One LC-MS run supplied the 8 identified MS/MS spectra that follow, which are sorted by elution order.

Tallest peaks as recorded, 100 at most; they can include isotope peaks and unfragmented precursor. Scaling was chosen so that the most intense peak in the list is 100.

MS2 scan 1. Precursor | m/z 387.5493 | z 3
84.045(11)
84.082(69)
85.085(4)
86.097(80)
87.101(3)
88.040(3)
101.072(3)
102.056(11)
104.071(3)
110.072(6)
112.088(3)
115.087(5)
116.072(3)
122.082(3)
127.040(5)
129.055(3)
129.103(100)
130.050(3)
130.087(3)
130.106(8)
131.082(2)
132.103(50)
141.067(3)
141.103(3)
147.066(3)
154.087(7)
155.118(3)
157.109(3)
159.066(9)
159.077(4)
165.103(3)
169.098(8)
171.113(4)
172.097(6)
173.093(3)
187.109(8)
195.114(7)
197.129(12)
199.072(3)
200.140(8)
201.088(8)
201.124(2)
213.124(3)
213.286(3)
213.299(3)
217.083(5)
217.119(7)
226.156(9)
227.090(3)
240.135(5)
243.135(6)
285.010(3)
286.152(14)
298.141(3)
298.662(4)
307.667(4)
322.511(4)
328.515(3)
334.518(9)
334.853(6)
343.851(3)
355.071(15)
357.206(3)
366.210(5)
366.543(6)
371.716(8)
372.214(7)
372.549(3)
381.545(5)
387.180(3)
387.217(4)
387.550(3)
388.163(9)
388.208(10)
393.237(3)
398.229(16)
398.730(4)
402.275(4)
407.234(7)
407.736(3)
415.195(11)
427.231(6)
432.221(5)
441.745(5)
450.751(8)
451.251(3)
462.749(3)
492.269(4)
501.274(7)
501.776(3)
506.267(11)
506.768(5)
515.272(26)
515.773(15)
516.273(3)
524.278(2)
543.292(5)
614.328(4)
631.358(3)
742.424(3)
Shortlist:
#1 REEKAKASEL | almost certain
Assigned peaks: 84.045 [E-H2O immonium], 84.082 [K-NH3 immonium], 85.085 [K-NH3 immonium isotope], 86.097 [L/I immonium], 87.101 [L/I immonium isotope], 102.056 [E immonium], 112.088 [R-NH3 immonium], 132.103 [y1], 243.135 [y2-H2O], 286.152 [b2], 298.662 [b5-H2O^2], 307.667 [b5^2], 371.716 [b6^2], 372.214 [b6^2 isotope], 381.545 [precursor-H2O^3], 387.550 [precursor^3], 398.229 [b7-H2O^2], 398.730 [b7-H2O^2 isotope], 407.234 [b7^2], 407.736 [b7^2 isotope], 415.195 [b3], 441.745 [b8-H2O^2], 450.751 [b8^2], 451.251 [b8^2 isotope], 506.267 [b9-H2O^2], 506.768 [b9-H2O^2 isotope], 515.272 [b9^2], 515.773 [b9^2 isotope], 516.273 [b9^2 2nd isotope], 543.292 [b4], 614.328 [b5], 742.424 [b6]

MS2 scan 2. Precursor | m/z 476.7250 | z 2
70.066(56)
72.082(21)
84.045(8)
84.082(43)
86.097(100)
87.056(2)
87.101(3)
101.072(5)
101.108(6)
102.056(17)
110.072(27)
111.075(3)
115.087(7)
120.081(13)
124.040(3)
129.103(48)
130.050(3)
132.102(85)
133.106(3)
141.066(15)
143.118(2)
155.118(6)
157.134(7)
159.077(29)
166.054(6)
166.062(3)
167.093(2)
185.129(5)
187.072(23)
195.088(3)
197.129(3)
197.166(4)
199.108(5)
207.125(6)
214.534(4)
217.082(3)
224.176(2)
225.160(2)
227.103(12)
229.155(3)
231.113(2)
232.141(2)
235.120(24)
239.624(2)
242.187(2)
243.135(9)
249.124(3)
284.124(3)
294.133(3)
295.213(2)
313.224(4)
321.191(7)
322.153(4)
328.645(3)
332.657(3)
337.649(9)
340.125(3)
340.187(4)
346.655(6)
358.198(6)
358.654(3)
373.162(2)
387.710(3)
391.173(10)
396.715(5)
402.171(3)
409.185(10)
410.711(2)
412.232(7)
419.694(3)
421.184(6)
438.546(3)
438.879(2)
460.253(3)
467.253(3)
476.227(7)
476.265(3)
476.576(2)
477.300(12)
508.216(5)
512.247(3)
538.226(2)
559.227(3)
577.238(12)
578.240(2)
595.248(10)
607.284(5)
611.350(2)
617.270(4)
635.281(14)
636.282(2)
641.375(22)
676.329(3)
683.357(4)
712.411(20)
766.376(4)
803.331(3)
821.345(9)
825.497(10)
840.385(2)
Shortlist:
#1 GEPHSSPEL | almost certain
Assigned peaks: 70.066 [P immonium], 84.045 [E-H2O immonium], 86.097 [L/I immonium], 87.101 [L/I immonium isotope], 102.056 [E immonium], 110.072 [H immonium], 111.075 [H immonium isotope], 132.102 [y1], 133.106 [y1 isotope], 159.077 [a2], 187.072 [b2], 199.108 [int EP-CO], 207.125 [int PH-CO], 227.103 [int EP], 235.120 [int PH], 243.135 [y2-H2O], 284.124 [b3], 322.153 [int PHS], 337.649 [b7-H2O^2], 340.187 [y3-H2O], 346.655 [b7^2], 358.198 [y3], 402.171 [b8-H2O^2], 409.185 [int PHSS], 421.184 [b4], 508.216 [b5], 577.238 [b6-H2O], 578.240 [b6-H2O isotope], 595.248 [b6], 635.281 [int PHSSPE], 636.282 [int PHSSPE isotope], 766.376 [y7], 803.331 [b8-H2O], 821.345 [b8]

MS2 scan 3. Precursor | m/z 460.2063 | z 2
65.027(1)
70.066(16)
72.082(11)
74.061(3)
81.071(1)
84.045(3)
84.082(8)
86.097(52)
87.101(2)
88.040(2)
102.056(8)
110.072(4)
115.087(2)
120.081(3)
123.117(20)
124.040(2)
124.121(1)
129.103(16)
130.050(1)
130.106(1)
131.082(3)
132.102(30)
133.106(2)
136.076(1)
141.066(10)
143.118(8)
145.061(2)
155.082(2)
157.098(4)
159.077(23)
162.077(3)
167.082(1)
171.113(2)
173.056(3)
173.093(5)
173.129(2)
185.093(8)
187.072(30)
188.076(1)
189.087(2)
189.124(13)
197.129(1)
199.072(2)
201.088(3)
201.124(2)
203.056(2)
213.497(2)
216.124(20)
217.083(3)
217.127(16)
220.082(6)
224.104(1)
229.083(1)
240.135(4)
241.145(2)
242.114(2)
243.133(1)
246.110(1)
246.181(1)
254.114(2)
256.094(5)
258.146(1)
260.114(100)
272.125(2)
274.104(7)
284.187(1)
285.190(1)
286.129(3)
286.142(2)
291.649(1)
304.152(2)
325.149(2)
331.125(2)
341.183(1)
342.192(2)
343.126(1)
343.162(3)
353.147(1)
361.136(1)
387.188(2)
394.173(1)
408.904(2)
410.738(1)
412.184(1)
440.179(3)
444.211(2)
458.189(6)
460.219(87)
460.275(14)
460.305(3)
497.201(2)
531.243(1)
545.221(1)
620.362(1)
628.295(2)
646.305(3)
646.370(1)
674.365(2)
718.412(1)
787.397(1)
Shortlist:
#1 GESPSGTDGL | almost certain
Assigned peaks: 70.066 [P immonium], 74.061 [T immonium], 84.045 [E-H2O immonium], 86.097 [L/I immonium], 87.101 [L/I immonium isotope], 88.040 [D immonium], 102.056 [E immonium], 132.102 [y1], 133.106 [y1 isotope], 159.077 [a2], 171.113 [y2-H2O], 187.072 [b2], 188.076 [b2 isotope], 189.124 [y2], 224.104 [int PSG-H2O], 242.114 [int PSG], 246.110 [a3], 254.114 [int SPS-H2O], 256.094 [b3-H2O], 272.125 [int SPS], 274.104 [b3], 286.142 [y3-H2O], 304.152 [y3], 331.125 [int GTDG], 343.162 [int PSGT], 353.147 [b4-H2O], 361.136 [int SGTD], 387.188 [y4-H2O], 440.179 [b5-H2O], 444.211 [y5-H2O], 458.189 [b5], 497.201 [b6-H2O], 531.243 [y6-H2O], 628.295 [y7-H2O], 646.305 [y7]

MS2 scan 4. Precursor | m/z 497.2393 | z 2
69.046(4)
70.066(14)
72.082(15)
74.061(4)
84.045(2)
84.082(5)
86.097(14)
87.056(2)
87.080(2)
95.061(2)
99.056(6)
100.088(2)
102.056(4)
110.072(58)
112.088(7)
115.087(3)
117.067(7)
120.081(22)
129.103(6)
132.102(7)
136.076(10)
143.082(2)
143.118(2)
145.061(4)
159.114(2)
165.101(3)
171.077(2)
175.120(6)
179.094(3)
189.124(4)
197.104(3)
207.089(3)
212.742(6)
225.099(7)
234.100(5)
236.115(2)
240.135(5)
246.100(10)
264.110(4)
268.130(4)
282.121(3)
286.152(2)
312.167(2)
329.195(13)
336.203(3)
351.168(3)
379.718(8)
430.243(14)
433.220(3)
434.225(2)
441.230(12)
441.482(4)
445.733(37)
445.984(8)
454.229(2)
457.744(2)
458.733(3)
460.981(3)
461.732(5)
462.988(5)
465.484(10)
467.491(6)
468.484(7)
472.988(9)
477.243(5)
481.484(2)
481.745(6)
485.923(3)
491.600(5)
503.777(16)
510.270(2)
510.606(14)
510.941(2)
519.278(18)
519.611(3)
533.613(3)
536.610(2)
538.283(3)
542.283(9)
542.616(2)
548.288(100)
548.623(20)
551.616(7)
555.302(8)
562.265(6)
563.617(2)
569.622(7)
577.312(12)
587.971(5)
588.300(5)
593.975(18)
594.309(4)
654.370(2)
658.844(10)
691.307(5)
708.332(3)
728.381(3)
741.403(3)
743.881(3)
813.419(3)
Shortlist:
#1 REFEENGL | highly likely
Assigned peaks: 84.045 [E-H2O immonium], 86.097 [L/I immonium], 87.056 [N immonium], 102.056 [E immonium], 112.088 [R-NH3 immonium], 120.081 [F immonium], 132.102 [y1], 189.124 [y2], 286.152 [b2], 433.220 [b3], 562.265 [b4], 691.307 [b5]

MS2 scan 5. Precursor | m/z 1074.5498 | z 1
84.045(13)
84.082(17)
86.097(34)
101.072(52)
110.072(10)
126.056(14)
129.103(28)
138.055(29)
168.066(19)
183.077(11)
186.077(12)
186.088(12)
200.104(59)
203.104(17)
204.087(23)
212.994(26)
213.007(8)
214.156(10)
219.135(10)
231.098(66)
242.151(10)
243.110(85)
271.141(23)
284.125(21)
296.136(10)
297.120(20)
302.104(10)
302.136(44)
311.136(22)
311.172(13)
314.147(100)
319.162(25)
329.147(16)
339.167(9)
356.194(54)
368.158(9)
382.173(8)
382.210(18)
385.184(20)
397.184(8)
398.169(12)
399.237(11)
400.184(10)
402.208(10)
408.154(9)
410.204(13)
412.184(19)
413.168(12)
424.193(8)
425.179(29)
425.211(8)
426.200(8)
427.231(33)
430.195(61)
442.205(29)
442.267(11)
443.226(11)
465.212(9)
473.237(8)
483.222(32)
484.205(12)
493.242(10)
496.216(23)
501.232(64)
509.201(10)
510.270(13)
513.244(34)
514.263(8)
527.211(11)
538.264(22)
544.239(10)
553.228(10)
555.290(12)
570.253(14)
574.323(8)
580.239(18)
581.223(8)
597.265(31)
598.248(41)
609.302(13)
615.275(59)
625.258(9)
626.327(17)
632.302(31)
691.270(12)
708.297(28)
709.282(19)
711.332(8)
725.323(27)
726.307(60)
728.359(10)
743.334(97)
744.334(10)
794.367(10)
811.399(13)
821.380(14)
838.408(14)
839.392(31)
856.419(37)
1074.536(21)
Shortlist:
#1 TEAQANQISL | almost certain
Assigned peaks: 84.045 [E-H2O immonium], 86.097 [L/I immonium], 101.072 [Q immonium], 203.104 [a2], 219.135 [y2], 231.098 [b2], 271.141 [int AQA], 302.136 [b3], 311.136 [int EAQ-H2O], 314.147 [int QAN], 329.147 [int EAQ], 356.194 [int NQI], 385.184 [int AQAN], 400.184 [int EAQA], 427.231 [int ANQI], 430.195 [b4], 442.205 [int QANQ], 442.267 [y4-H2O], 443.226 [int NQIS], 473.237 [a5], 483.222 [b5-H2O], 484.205 [b5-NH3], 501.232 [b5], 574.323 [y5], 597.265 [b6-H2O], 598.248 [b6-NH3], 615.275 [b6], 725.323 [b7-H2O], 726.307 [b7-NH3], 743.334 [b7], 744.334 [b7 isotope], 838.408 [b8-H2O], 839.392 [b8-NH3], 856.419 [b8]

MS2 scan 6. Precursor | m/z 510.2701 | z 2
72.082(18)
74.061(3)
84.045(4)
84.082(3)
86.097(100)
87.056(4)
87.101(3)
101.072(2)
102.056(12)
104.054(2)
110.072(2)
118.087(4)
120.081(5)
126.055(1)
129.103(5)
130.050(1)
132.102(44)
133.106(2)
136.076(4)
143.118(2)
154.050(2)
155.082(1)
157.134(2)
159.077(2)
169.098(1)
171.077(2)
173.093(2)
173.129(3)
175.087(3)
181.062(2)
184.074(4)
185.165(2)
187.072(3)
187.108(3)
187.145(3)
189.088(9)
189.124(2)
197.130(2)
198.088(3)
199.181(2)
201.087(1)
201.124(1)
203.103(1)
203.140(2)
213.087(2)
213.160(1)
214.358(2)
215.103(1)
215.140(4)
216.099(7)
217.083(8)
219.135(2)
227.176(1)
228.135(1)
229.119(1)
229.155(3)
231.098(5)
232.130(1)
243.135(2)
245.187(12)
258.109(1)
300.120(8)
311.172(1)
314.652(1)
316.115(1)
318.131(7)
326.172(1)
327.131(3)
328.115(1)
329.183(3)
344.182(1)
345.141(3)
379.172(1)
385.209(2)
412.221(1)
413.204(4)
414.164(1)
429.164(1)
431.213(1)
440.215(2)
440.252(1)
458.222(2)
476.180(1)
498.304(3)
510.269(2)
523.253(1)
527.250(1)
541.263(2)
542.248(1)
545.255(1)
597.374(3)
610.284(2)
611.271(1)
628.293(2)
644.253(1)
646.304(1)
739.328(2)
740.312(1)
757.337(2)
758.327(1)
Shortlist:
#1 SETINTELL | almost certain
Assigned peaks: 74.061 [T immonium], 84.045 [E-H2O immonium], 86.097 [L/I immonium], 87.056 [N immonium], 87.101 [L/I immonium isotope], 102.056 [E immonium], 132.102 [y1], 133.106 [y1 isotope], 187.145 [int TI-CO], 189.088 [a2], 197.130 [int TI-H2O], 198.088 [int NT-H2O], 203.103 [int ET-CO], 213.087 [int ET-H2O], 215.140 [int TI], 216.099 [int NT], 217.083 [b2], 227.176 [y2-H2O], 228.135 [int IN], 231.098 [int ET], 243.135 [int EL], 245.187 [y2], 300.120 [b3-H2O], 311.172 [int TIN-H2O], 318.131 [b3], 326.172 [int ETI-H2O], 327.131 [int NTE-H2O], 329.183 [int TIN], 344.182 [int ETI], 345.141 [int NTE], 413.204 [b4-H2O], 431.213 [b4], 510.269 [precursor^2], 527.250 [b5-H2O], 545.255 [b5], 628.293 [b6-H2O], 646.304 [b6], 757.337 [b7-H2O], 758.327 [b7-NH3]

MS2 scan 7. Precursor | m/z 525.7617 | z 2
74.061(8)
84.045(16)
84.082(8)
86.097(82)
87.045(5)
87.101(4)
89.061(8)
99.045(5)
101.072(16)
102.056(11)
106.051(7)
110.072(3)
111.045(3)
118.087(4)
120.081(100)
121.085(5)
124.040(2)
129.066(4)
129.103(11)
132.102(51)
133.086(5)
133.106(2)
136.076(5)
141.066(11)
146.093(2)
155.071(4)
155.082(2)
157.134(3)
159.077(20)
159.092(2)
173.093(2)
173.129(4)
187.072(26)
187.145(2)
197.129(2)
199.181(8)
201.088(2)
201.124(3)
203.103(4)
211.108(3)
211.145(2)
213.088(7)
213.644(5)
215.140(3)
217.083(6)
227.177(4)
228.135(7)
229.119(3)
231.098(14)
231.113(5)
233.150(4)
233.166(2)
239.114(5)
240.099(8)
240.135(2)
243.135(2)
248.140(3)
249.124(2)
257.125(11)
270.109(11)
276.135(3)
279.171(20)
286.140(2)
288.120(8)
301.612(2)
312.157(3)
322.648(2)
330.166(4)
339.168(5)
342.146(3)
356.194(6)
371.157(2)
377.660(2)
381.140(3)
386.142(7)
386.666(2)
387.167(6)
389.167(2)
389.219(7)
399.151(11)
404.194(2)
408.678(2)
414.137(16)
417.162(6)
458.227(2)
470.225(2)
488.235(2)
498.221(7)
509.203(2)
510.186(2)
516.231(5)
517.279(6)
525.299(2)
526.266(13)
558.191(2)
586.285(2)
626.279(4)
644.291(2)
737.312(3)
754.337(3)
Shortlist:
#1 GETEVQQFL | almost certain
Assigned peaks: 74.061 [T immonium], 84.045 [E-H2O immonium], 86.097 [L/I immonium], 87.101 [L/I immonium isotope], 101.072 [Q immonium], 102.056 [E immonium], 120.081 [F immonium], 121.085 [F immonium isotope], 132.102 [y1], 133.106 [y1 isotope], 159.077 [a2], 187.072 [b2], 201.124 [int EV-CO], 203.103 [int ET-CO], 211.108 [int EV-H2O], 213.088 [int ET-H2O], 228.135 [int VQ], 229.119 [int EV], 231.098 [int ET], 248.140 [int QF-CO], 257.125 [int QQ], 270.109 [b3-H2O], 276.135 [int QF], 279.171 [y2], 288.120 [b3], 312.157 [int TEV-H2O], 330.166 [int TEV], 356.194 [int VQQ], 389.167 [a4], 389.219 [y3-H2O], 399.151 [b4-H2O], 404.194 [int QQF], 417.162 [b4], 458.227 [int TEVQ], 488.235 [a5], 498.221 [b5-H2O], 516.231 [b5], 517.279 [y4-H2O], 626.279 [b6-H2O], 644.291 [b6], 754.337 [b7-H2O]

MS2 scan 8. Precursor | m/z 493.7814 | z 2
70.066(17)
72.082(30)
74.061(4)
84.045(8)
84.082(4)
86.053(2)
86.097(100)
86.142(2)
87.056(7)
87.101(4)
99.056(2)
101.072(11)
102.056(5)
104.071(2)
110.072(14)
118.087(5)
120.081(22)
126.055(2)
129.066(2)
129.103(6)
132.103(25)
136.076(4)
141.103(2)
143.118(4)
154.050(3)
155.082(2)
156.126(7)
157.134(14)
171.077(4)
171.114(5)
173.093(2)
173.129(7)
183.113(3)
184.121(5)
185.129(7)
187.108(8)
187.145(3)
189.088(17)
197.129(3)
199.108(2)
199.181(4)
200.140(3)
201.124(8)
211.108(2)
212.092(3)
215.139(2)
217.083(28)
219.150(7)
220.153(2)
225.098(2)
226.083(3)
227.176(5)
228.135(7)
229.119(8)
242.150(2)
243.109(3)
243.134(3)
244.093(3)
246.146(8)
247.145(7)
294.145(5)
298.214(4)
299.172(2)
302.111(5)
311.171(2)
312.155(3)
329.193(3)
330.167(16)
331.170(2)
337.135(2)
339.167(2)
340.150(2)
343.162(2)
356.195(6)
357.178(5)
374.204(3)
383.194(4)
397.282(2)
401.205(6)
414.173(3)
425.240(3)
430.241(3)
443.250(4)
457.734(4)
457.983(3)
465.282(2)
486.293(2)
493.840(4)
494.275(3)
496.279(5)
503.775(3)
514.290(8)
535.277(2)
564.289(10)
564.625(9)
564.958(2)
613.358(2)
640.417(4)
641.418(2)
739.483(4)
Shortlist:
#1 SEILAVQNL | almost certain
Assigned peaks: 72.082 [V immonium], 84.045 [E-H2O immonium], 86.097 [L/I immonium], 87.056 [N immonium], 87.101 [L/I immonium isotope], 101.072 [Q immonium], 102.056 [E immonium], 132.103 [y1], 143.118 [int AV-CO], 157.134 [int LA-CO], 171.114 [int AV], 185.129 [int LA], 189.088 [a2], 199.181 [int IL-CO], 215.139 [int EI-CO], 217.083 [b2], 227.176 [int IL], 228.135 [y2-H2O], 229.119 [y2-NH3], 243.109 [int QN], 243.134 [int EI], 246.146 [y2], 298.214 [int ILA], 299.172 [int AVQ], 312.155 [b3-H2O], 330.167 [b3], 331.170 [b3 isotope], 356.195 [y3-H2O], 357.178 [y3-NH3], 374.204 [y3], 397.282 [int ILAV], 425.240 [b4-H2O], 443.250 [b4], 486.293 [a5], 496.279 [b5-H2O], 514.290 [b5], 613.358 [b6]

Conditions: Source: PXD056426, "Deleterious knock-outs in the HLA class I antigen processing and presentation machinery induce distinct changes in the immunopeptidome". Taxonomy: Homo sapiens. Sample details: strain: HAP1; material: cultured cells; extract: HLA class I immunopeptides (W6/32 immunoprecipitation). There was no protease digestion in this experiment. Instrument: Q Exactive HF, HCD.